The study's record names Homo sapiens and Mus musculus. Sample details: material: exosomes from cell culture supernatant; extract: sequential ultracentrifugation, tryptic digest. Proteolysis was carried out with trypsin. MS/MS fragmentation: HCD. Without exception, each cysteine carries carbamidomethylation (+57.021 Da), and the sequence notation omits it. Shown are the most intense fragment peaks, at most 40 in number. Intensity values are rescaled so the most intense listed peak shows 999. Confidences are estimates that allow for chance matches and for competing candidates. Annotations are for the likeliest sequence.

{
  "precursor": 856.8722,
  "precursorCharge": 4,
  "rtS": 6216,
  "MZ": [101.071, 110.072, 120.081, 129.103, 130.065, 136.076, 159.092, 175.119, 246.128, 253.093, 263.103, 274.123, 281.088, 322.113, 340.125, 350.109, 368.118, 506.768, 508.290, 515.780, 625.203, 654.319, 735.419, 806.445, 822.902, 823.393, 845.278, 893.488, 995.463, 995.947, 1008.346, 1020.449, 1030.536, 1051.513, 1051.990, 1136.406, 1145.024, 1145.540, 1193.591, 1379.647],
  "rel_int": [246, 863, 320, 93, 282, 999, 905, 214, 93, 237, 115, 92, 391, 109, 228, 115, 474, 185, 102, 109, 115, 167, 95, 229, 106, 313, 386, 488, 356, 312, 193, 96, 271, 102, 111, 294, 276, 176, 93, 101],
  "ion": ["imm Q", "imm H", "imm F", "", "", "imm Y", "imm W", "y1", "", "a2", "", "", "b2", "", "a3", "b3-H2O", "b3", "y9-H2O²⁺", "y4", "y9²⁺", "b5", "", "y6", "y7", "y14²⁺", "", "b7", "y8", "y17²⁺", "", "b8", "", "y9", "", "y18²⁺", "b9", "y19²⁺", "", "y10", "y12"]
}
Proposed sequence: (+27.99)-DHSPCYGYQWLSEEHQDAYHSANLVFSR (confidence 0.55); else DHS(+27.99)PCYGYQWLSEEHQDAYHSANLVFSR (confidence 0.30); else something else (confidence 0.15)
Same sequence; the site is what is uncertain.